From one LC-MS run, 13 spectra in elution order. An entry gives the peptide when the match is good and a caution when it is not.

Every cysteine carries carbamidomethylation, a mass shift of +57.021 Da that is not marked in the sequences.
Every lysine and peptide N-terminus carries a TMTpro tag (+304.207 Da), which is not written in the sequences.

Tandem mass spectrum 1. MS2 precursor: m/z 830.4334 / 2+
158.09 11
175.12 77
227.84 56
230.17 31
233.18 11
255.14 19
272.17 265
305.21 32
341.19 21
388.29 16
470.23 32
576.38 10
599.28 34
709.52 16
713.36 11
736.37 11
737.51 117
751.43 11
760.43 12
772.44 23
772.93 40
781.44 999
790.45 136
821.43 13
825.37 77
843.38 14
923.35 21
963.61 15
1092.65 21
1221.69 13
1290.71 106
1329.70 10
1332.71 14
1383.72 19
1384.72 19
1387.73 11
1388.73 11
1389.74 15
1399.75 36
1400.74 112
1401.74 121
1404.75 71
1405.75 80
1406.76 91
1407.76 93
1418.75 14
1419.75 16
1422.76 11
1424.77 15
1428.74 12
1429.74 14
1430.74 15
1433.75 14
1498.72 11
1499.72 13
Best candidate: KPEEES(ph)PR
Estimated confidence: very high
Molecular formula: C56[13C]14H117N14[15N]4O25P | Error: -0.2 ppm | Matched intensity: 61% | Organism: Homo sapiens | Neutral mass: 1658.852 Da
Peak assignments:
175.12: y1
272.17: y2
923.35: y7
737.51: b1
963.61: b3
1092.65: b4
1221.69: b5
158.09: y1-NH3
255.14: y2-NH3
341.19: y3-H3PO4
470.23: y4-H3PO4
599.28: y5-H3PO4
825.37: y7-H3PO4
1290.71: b6-H3PO4
709.52: a1
781.44: parent-H3PO4^2+
821.43: parent-H2O^2+
305.21: intact tag

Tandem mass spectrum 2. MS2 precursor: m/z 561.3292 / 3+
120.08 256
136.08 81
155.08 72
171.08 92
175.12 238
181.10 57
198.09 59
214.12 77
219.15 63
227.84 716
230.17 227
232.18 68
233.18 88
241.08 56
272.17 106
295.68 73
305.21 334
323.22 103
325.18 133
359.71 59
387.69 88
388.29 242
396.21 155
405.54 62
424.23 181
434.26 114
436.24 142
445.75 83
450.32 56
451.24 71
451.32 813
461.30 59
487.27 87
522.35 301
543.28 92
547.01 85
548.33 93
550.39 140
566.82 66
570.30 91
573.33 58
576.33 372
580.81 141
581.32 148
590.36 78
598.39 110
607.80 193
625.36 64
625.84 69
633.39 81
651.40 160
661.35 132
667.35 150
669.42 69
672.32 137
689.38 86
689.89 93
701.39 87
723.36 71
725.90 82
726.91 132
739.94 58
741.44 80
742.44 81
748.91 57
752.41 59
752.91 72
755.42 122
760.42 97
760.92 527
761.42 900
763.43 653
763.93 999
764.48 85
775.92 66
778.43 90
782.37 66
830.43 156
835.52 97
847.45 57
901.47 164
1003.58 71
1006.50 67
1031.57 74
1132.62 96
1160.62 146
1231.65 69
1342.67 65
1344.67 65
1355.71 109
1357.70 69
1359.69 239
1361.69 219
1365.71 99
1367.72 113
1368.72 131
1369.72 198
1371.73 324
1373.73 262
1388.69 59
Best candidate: ERQEALEAK
Estimated confidence: very high
Molecular formula: C60[13C]14H126N16[15N]4O23 | Error: +0.1 ppm | Matched intensity: 24% | Organism: Homo sapiens | Neutral mass: 1680.966 Da
Peak assignments:
451.32: y1
522.35: y2
651.40: y3
764.48: y4
835.52: y5
434.26: b1
590.36: b2
295.68: b2^2+
359.71: b3^2+
847.45: b4
424.23: b4^2+
1031.57: b6
1160.62: b7
580.81: b7^2+
1231.65: b8
633.39: y3-H2O
573.33: b2-NH3
701.39: b3-NH3
830.43: b4-NH3
901.47: b5-NH3
451.24: b5-NH3^2+
1003.58: a6
1132.62: a7
305.21: intact tag
581.32: b7^2+ iso1

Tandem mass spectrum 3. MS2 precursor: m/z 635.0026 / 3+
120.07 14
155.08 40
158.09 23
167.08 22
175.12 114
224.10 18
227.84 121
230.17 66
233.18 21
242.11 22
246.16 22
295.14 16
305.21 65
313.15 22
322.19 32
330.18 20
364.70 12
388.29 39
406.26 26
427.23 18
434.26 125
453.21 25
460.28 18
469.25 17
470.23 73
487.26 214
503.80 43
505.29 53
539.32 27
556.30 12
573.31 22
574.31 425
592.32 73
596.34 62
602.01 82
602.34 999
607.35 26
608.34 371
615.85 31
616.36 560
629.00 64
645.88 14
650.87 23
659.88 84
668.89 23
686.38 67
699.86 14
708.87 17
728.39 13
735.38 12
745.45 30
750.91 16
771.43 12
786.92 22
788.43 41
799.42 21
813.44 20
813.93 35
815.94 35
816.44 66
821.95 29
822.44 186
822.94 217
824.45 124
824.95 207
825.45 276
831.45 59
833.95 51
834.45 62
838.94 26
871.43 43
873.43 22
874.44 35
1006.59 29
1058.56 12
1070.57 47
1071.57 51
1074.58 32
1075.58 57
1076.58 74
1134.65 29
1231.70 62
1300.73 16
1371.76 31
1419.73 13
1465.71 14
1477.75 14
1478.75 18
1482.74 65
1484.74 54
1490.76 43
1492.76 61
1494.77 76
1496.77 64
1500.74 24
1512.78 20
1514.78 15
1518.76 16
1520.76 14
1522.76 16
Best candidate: EAS(ph)PGASKPGSAR
Estimated confidence: very high
Molecular formula: C65[13C]14H134N19[15N]4O28P | Error: +0.1 ppm | Matched intensity: 50% | Organism: Homo sapiens | Neutral mass: 1901.986 Da
Peak assignments:
175.12: y1
246.16: y2
487.26: y5
460.28: y6^2+
1006.59: y7
503.80: y7^2+
539.32: y8^2+
1134.65: y9
1231.70: y10
616.36: y10^2+
735.38: y12^2+
434.26: b1
505.29: b2
708.87: b8^2+
158.09: y1-NH3
469.25: y5-H2O
470.23: y5-NH3
607.35: y10-H2O^2+
1300.73: y11-H3PO4
650.87: y11-H3PO4^2+
1371.76: y12-H3PO4
686.38: y12-H3PO4^2+
574.31: b3-H3PO4
728.39: b5-H3PO4
799.42: b6-H3PO4
659.88: b8-H3PO4^2+
1496.77: b9-NH3
406.26: a1
602.34: parent-H3PO4^3+
629.00: parent-H2O^3+
155.08: int. PG
224.10: int. PGS-H2O
242.11: int. PGS
313.15: int. PGAS
745.45: int. PGASK
305.21: intact tag

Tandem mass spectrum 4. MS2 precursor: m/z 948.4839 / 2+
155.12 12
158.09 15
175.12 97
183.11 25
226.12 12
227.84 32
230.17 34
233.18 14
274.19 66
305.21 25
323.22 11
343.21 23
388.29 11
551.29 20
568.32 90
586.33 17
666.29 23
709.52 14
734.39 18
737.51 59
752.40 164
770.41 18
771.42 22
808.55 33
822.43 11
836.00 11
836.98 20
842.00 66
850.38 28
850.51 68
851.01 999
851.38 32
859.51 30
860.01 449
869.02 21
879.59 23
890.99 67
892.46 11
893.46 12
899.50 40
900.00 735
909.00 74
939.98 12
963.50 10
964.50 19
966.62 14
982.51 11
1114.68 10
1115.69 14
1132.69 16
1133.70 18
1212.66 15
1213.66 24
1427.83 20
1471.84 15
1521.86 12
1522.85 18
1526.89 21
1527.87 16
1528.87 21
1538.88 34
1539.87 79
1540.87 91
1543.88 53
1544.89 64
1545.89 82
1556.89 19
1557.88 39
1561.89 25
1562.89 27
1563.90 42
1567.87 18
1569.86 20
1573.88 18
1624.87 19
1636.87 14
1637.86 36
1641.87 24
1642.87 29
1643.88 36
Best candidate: KAAS(ph)PSPQS(ph)VR
Estimated confidence: high
Molecular formula: C63[13C]14H134N18[15N]4O28P2 | Error: -1.7 ppm | Matched intensity: 16% | Organism: Homo sapiens | Neutral mass: 1894.953 Da
Peak assignments:
175.12: y1
274.19: y2
666.29: y5
850.38: y7
737.51: b1
808.55: b2
879.59: b3
158.09: y1-NH3
343.21: y3-H3PO4
568.32: y5-H3PO4
752.40: y7-H3PO4
1132.69: b6-H3PO4
1212.66: b6-H2O
709.52: a1
899.50: parent-H3PO4^2+
305.21: intact tag
1133.70: b6-H3PO4 iso1

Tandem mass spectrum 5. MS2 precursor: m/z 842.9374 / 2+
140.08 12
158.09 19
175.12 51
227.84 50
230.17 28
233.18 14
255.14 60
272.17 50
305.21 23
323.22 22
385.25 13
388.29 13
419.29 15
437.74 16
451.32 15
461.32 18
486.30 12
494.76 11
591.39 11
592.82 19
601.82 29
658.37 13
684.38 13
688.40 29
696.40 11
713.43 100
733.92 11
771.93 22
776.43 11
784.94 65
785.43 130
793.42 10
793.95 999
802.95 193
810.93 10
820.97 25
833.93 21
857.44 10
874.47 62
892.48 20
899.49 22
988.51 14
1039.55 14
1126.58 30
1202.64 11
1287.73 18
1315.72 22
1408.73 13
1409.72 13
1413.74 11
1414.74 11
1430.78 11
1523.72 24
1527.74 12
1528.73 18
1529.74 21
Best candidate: RSAS(ph)ADNLTLPR
Estimated confidence: moderate
Not ruled out: RS(ph)ASADNLTLPR [very low]
Too few site-determining ions to place the modification firmly.
Organism: Homo sapiens | Neutral mass: 1683.860 Da
Peak assignments (top candidate):
175.12: y1
272.17: y2
385.25: y3
486.30: y4
713.43: y6
899.49: y8
461.32: b1
158.09: y1-NH3
255.14: y2-NH3
696.40: y6-NH3
1039.55: y10-H3PO4
1126.58: y11-H3PO4
688.40: b4-H3PO4
874.47: b6-H3PO4
437.74: b6-H3PO4^2+
988.51: b7-H3PO4
494.76: b7-H3PO4^2+
1202.64: b9-H3PO4
601.82: b9-H3PO4^2+
1315.72: b10-H3PO4
658.37: b10-H3PO4^2+
591.39: a3
793.95: parent-H3PO4^2+
833.93: parent-H2O^2+
305.21: intact tag

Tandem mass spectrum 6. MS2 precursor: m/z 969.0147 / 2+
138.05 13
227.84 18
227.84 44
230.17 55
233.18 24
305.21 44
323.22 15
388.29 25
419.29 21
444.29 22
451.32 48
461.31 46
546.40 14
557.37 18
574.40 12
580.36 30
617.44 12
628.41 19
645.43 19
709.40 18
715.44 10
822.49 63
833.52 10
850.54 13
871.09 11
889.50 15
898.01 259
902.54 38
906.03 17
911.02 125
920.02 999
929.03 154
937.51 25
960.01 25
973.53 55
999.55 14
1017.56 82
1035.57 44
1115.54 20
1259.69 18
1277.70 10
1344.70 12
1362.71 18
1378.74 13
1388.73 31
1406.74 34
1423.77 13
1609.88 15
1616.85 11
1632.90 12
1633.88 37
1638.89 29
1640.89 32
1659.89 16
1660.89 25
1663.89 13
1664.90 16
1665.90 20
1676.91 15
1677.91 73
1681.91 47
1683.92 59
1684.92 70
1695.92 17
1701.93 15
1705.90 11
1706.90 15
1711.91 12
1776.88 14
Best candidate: RLASTS(ph)DIEEK
Estimated confidence: high
Molecular formula: C67[13C]14H140N17[15N]4O30P | Error: -0.8 ppm | Matched intensity: 50% | Organism: Homo sapiens | Neutral mass: 1936.015 Da
Peak assignments:
451.32: y1
580.36: y2
709.40: y3
822.49: y4
937.51: y5
461.31: b1
574.40: b2
645.43: b3
833.52: b5
1115.54: b7
1378.74: y10-H3PO4
557.37: b2-NH3
628.41: b3-NH3
715.44: b4-NH3
902.54: b6-H3PO4
1017.56: b7-H3PO4
1259.69: b9-H3PO4
1388.73: b10-H3PO4
546.40: a2
617.44: a3
920.02: parent-H3PO4^2+
960.01: parent-H2O^2+
305.21: intact tag

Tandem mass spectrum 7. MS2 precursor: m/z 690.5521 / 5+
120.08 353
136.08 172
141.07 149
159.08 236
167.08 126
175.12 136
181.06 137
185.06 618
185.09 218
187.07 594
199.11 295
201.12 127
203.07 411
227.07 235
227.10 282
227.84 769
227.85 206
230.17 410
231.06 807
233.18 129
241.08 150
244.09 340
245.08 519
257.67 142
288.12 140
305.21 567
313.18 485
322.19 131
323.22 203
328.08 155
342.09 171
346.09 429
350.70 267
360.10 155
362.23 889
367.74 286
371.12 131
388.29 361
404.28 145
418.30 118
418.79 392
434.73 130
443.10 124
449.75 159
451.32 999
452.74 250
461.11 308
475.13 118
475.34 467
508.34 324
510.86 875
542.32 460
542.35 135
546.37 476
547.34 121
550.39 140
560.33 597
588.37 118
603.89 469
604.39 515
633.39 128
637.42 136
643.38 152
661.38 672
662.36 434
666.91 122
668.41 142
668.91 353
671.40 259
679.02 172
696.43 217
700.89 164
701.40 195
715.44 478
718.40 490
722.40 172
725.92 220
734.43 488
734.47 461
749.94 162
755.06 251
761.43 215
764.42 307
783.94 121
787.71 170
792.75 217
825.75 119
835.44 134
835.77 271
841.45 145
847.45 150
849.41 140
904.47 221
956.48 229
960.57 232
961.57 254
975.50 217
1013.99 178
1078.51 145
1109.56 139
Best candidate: GPTTGEGALDLSDVHS(ph)PPKS(ph)PEGK
Estimated confidence: high
Not ruled out: GPTTGEGALDLS(ph)DVHSPPKS(ph)PEGK [very low]
Too few site-determining ions to place the modification firmly.
Molecular formula: C125[13C]21H239N31[15N]6O53P2 | Error: +2.8 ppm | Matched intensity: 27% | Organism: Homo sapiens | Neutral mass: 3447.724 Da
Peak assignments (top candidate):
451.32: y1
508.34: y2
734.43: y4
764.42: y8^2+
787.71: y15^3+
362.23: b1
560.33: b3
661.38: b4
718.40: b5
847.45: b6
904.47: b7
975.50: b8
666.91: y7-H3PO4^2+
715.44: y8-H3PO4^2+
542.32: b3-H2O
643.38: b4-H2O
633.39: a4
244.09: int. GEG
288.12: int. TGE
305.21: intact tag

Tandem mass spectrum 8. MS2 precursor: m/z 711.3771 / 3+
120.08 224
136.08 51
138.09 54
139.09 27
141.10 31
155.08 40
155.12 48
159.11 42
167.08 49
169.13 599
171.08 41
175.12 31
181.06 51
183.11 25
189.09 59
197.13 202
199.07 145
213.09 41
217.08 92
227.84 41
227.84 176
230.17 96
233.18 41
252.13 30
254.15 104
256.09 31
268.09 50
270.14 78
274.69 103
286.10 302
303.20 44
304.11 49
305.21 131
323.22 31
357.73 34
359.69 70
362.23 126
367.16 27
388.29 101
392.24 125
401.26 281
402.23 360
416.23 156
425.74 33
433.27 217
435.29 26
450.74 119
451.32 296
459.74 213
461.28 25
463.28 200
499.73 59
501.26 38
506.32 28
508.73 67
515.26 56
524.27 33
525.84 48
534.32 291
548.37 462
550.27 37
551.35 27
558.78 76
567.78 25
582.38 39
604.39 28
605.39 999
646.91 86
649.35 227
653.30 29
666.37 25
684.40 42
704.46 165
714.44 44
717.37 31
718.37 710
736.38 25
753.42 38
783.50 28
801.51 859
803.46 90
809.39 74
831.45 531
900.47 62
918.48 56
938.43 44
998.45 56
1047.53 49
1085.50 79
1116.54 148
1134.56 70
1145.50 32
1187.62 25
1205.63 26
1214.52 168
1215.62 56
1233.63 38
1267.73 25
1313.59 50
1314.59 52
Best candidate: SAADS(ph)ISESVPVGPK
Estimated confidence: very high
Molecular formula: C77[13C]14H153N18[15N]4O33P | Error: +1.7 ppm | Matched intensity: 64% | Organism: Homo sapiens | Neutral mass: 2131.109 Da
Peak assignments:
451.32: y1
548.37: y2
274.69: y2^2+
605.39: y3
303.20: y3^2+
704.46: y4
801.51: y5
401.26: y5^2+
392.24: b1
463.28: b2
534.32: b3
649.35: b4
1145.50: b8
718.37: b5-H3PO4
831.45: b6-H3PO4
918.48: b7-H3PO4
998.45: b7-H2O
1047.53: b8-H3PO4
1134.56: b9-H3PO4
1214.52: b9-H2O
1233.63: b10-H3PO4
1313.59: b10-H2O
435.29: a2
506.32: a3
155.08: int. GP
169.13: int. VP-CO
189.09: int. SE-CO
197.13: int. VP
199.07: int. SE-H2O
217.08: int. SE
254.15: int. PVG
286.10: int. SES-H2O
304.11: int. SES
305.21: intact tag
1314.59: b10-H2O iso1

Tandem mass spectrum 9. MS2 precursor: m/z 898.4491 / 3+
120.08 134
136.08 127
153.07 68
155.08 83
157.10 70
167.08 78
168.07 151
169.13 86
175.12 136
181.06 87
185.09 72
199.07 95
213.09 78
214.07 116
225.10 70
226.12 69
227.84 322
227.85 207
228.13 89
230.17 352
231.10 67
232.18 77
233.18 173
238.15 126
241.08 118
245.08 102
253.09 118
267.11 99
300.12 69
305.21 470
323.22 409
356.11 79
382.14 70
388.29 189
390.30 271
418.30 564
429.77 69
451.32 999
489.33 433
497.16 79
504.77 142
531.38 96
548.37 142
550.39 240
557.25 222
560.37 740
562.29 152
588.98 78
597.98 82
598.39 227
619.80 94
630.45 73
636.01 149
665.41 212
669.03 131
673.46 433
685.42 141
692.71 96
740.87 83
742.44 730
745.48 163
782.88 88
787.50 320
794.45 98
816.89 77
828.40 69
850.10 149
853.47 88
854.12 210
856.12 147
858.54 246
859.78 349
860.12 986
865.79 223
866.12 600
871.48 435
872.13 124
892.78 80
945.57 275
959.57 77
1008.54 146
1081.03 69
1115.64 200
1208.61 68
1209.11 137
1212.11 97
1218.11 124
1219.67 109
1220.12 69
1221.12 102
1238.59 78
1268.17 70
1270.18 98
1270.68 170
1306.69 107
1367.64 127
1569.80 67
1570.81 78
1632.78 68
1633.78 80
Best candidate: IAALNASS(ph)TIEDDHEGSFK
Estimated confidence: moderate
Not ruled out: IAALNASST(ph)IEDDHEGSFK [very low]
Too few site-determining ions to place the modification firmly.
Organism: Homo sapiens | Neutral mass: 2692.325 Da
Peak assignments (top candidate):
451.32: y1
598.39: y2
685.42: y3
742.44: y4
871.48: y5
1008.54: y6
504.77: y6^2+
562.29: y7^2+
1238.59: y8
619.80: y8^2+
1367.64: y9
740.87: y10^2+
418.30: b1
489.33: b2
560.37: b3
673.46: b4
787.50: b5
858.54: b6
945.57: b7
853.47: y5-H2O
1115.64: b9-H3PO4
390.30: a1
865.79: parent-H3PO4^3+
892.78: parent-NH3^3+
225.10: int. DH-CO
228.13: int. LN
245.08: int. ED
253.09: int. DH
267.11: int. HE
382.14: int. S(ph)TI
497.16: int. EDDH
120.08: imm. F
305.21: intact tag
866.12: parent-H3PO4^3+ iso1
Likely co-fragmented peptide: LLVDVDESTLSPEEQKER/3 at m/z 899.16, with y1 175.12, b2 531.38, b3 630.45, b4 745.48, b6 959.57, y8 1306.69

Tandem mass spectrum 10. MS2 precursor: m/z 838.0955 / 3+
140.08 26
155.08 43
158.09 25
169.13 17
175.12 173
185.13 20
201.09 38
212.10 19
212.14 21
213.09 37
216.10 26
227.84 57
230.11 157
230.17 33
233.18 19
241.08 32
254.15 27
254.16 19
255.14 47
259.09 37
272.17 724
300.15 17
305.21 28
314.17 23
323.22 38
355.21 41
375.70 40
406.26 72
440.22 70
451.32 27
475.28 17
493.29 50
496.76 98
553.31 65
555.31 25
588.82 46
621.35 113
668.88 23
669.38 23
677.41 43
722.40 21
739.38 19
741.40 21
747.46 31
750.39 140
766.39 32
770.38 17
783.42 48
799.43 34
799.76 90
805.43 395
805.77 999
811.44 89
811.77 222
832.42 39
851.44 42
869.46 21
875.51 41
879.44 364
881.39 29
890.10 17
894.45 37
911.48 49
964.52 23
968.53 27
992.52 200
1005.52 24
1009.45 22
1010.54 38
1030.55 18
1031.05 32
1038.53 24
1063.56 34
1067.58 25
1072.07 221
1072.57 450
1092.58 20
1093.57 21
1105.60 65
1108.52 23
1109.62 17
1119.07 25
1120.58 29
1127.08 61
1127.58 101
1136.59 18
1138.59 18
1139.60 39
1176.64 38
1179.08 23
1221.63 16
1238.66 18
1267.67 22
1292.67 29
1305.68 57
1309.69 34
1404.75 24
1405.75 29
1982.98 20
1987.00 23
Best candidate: TSQEELLAEVVQGQSRT(ph)PR
Estimated confidence: very high
Molecular formula: C96[13C]7H176N29[15N]2O39P | Error: -0.3 ppm | Matched intensity: 69% | Organism: Homo sapiens | Neutral mass: 2511.265 Da
Peak assignments:
175.12: y1
272.17: y2
881.39: y7
1009.45: y8
1108.52: y9
406.26: b1
493.29: b2
621.35: b3
750.39: b4
879.44: b5
992.52: b6
1105.60: b7
1176.64: b8
1305.68: b9
1404.75: b10
1030.55: b16^2+
158.09: y1-NH3
254.16: y2-H2O
255.14: y2-NH3
355.21: y3-H3PO4
783.42: y7-H3PO4
911.48: y8-H3PO4
1010.54: y9-H3PO4
1109.62: y10-H3PO4
555.31: y10-H3PO4^2+
1238.66: y11-H3PO4
1309.69: y12-H3PO4
475.28: b2-H2O
1072.07: b17-H3PO4^2+
722.40: a4
851.44: a5
964.52: a6
805.43: parent-H3PO4^3+
832.42: parent-NH3^3+
185.13: int. LA
201.09: int. AE
216.10: int. SQ
241.08: int. EE-H2O
259.09: int. EE
300.15: int. AEV
314.17: int. LAE
305.21: intact tag
805.77: parent-H3PO4^3+ iso1
1031.05: b16^2+ iso1
1072.57: b17-H3PO4^2+ iso1
1405.75: b10 iso1

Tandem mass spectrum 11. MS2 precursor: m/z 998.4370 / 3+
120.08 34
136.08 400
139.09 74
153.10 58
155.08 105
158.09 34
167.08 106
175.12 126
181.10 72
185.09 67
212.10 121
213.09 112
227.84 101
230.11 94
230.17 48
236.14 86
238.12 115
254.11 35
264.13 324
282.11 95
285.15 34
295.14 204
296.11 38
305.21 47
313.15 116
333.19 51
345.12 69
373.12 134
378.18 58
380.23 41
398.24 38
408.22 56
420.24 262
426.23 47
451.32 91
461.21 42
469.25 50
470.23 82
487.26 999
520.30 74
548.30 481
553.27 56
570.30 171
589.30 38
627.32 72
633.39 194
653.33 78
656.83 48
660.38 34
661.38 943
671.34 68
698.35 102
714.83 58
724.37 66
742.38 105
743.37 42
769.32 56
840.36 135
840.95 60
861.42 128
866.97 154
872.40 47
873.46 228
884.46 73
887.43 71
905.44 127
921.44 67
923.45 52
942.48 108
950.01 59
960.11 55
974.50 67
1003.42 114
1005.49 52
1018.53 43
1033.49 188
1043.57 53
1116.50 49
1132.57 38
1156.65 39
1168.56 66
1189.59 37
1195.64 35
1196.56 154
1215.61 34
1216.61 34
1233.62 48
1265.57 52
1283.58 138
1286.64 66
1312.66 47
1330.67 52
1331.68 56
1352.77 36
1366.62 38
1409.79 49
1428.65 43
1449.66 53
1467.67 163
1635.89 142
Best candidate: DQLPDCYSTT(ph)PGGTLYATT(ph)PGGTR
Estimated confidence: high
Not ruled out: DQLPDCYST(ph)TPGGTLYATT(ph)PGGTR [very low]
Too few site-determining ions to place the modification firmly.
Molecular formula: C115[13C]7H192N30[15N]2O49P2S | Error: +0.1 ppm | Matched intensity: 62% | Organism: Homo sapiens | Neutral mass: 2992.289 Da
Peak assignments (top candidate):
175.12: y1
333.19: y3
487.26: y5
769.32: y7
840.36: y8
1003.42: y9
1116.50: y10
1428.65: y14
714.83: y14^2+
420.24: b1
548.30: b2
661.38: b3
873.46: b5
1033.49: b6
1196.56: b7
1283.58: b8
158.09: y1-NH3
469.25: y5-H2O
470.23: y5-NH3
570.30: y6-H3PO4
671.34: y7-H3PO4
742.38: y8-H3PO4
905.44: y9-H3PO4
1018.53: y10-H3PO4
1233.62: y13-H3PO4
1330.67: y14-H3PO4
1265.57: b8-H2O
1366.62: b9-H2O
1467.67: b10-H3PO4
520.30: a2
633.39: a3
1005.49: a6
1168.56: a7
155.08: int. PG
185.09: int. PD-CO
212.10: int. PGG
213.09: int. PD
313.15: int. PGGT
373.12: int. PDC
426.23: int. PGGTL
589.30: int. PGGTLY
136.08: imm. Y
305.21: intact tag
1331.68: y14-H3PO4 iso1

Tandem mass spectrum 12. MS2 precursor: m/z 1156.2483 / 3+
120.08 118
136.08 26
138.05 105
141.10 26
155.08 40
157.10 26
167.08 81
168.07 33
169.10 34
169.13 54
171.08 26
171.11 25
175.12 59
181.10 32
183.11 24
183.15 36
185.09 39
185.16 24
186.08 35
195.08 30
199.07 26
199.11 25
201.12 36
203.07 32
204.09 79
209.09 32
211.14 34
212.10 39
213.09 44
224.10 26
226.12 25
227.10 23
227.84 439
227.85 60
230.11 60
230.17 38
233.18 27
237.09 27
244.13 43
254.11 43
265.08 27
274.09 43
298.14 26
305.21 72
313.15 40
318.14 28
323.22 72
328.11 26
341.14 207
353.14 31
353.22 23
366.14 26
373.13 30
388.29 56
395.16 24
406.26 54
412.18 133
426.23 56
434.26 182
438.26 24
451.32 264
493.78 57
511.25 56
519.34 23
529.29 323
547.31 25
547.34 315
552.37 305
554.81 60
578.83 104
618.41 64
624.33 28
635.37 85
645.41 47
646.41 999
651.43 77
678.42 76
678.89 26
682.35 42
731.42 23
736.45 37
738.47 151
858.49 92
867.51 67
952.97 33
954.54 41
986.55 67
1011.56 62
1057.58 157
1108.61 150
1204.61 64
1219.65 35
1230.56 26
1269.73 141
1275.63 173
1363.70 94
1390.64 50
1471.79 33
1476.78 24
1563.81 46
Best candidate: ELVPDQAVISDSTFSLANS(ph)PGSESVTK
Estimated confidence: very low
Not ruled out: ELVPDQAVISDS(ph)TFSLANSPGSESVTK [very low]; ELVPDQAVISDSTFS(ph)LANSPGSESVTK [very low]; ELVPDQAVISDST(ph)FSLANSPGSESVTK [very low]
Too few site-determining ions to place the modification firmly.
Organism: Homo sapiens | Neutral mass: 3465.723 Da
Peak assignments (top candidate):
451.32: y1
552.37: y2
651.43: y3
738.47: y4
867.51: y5
954.54: y6
1011.56: y7
1108.61: y8
554.81: y8^2+
434.26: b1
547.34: b2
646.41: b3
858.49: b5
986.55: b6
1057.58: b7
1269.73: b9
1471.79: b11
406.26: a1
519.34: a2
618.41: a3
155.08: int. PG
171.11: int. AV
183.11: int. IS-H2O
185.09: int. PD-CO
201.12: int. IS
203.07: int. SD
213.09: int. PD
341.14: int. PDQ
412.18: int. PDQA
511.25: int. PDQAV
624.33: int. PDQAVI
120.08: imm. F
305.21: intact tag

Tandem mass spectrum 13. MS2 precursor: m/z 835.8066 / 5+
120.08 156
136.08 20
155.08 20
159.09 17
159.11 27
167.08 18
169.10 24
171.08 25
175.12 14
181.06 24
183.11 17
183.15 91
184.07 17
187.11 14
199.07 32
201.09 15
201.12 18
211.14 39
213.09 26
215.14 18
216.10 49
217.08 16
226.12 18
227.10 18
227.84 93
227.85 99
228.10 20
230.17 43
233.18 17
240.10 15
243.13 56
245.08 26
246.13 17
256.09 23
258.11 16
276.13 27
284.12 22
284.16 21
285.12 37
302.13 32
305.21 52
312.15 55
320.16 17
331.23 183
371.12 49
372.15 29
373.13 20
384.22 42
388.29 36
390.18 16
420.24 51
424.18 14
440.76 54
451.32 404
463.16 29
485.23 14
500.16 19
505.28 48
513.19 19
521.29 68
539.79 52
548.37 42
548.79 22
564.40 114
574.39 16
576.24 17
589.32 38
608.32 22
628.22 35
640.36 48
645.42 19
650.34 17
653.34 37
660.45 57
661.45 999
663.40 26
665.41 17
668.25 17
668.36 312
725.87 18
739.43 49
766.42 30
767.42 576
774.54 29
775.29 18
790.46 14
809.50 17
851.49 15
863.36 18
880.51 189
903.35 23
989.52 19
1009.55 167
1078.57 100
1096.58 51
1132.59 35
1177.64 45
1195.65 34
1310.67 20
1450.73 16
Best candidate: DTFVLESVDS(ph)ADEQFQNTNAETLSTNCIPIK
Estimated confidence: low
Not ruled out: DTFVLESVDSADEQFQNTNAETLS(ph)TNCIPIK [very low]; DTFVLESVDSADEQFQNTNAETLST(ph)NCIPIK [very low]; DTFVLESVDSADEQFQNTNAET(ph)LSTNCIPIK [very low]
Too few site-determining ions to place the modification firmly.
Organism: Homo sapiens | Neutral mass: 4173.997 Da
Peak assignments (top candidate):
451.32: y1
564.40: y2
661.45: y3
331.23: y3^2+
774.54: y4
420.24: b1
521.29: b2
668.36: b3
767.42: b4
880.51: b5
1009.55: b6
1096.58: b7
1195.65: b8
1310.67: b9
650.34: b3-H2O
1078.57: b7-H2O
1177.64: b8-H2O
1450.73: b11-H3PO4
640.36: a3
739.43: a4
159.11: int. SV-CO
169.10: int. SV-H2O
183.11: int. LS-H2O
183.15: int. IP-CO
187.11: int. SV
199.07: int. ES-H2O
201.09: int. AE
201.12: int. LS
211.14: int. IP
215.14: int. TL
216.10: int. NT
217.08: int. ES
240.10: int. EQ-H2O
243.13: int. LE
245.08: int. DE
258.11: int. EQ
276.13: int. QF
284.12: int. SVD-H2O
302.13: int. SVD
373.13: int. DEQ
390.18: int. FQN
463.16: int. STNC
120.08: imm. F
305.21: intact tag

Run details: The sample under study is from Homo sapiens. Experimental condition: method: TMTpro 18-plex, Orbitrap HCD MS2. Cleavage enzyme: trypsin. Fragmentation was carried out by HCD.